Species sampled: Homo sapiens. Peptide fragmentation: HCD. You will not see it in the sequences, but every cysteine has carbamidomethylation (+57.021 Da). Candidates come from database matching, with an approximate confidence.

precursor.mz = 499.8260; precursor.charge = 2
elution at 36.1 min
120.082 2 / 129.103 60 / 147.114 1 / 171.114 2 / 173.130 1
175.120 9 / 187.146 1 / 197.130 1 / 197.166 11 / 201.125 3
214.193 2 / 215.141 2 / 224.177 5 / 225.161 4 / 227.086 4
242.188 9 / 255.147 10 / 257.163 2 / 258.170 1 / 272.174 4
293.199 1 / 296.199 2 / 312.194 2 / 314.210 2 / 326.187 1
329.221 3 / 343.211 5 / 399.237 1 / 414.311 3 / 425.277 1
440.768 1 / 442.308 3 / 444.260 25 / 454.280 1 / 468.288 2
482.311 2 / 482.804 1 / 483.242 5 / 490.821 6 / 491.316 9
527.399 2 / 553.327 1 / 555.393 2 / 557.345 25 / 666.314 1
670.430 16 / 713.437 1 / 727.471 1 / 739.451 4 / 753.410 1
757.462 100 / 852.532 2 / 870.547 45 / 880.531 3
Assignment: KLSLITAPR - 99%
Elemental formula: C45H83N13O12; Precursor error: +9.0 ppm; Backbone bonds with an ion: 8 of 8; Protein: Mitotic interactor and substrate of PLK1 (MISP, Q8IVT2); Protein positions: 333-341; Protein's organism: Homo sapiens; Measured neutral mass: 997.637 Da; Residues the ladder does not order: none
Fragment matches: y1 = 175.120 | y2 = 272.174 | y3 = 343.211 | y4 = 444.260 | y5 = 557.345 | y6 = 670.430 | y7 = 757.462 | y8 = 870.547 | b2 = 242.188 | b3 = 329.221 | b4 = 442.308 | b5 = 555.393 | b7 = 727.471 | y2-NH3 = 255.147 | y3-NH3 = 326.187 | y7-H2O = 739.451 | y8-H2O = 852.532 | b2-H2O = 224.177 | b2-NH3 = 225.161 | b3-NH3 = 312.194 | b4-NH3 = 425.277 | a2 = 214.193 | a4 = 414.311 | a5 = 527.399 | p-H2O^2 = 490.821 | p-NH3^2 = 491.316 | LS-CO internal = 173.130 | IT-CO internal = 187.146 | IT-H2O internal = 197.130 | LS internal = 201.125 | IT internal = 215.141 | LSL-H2O internal = 296.199 | LSL internal = 314.210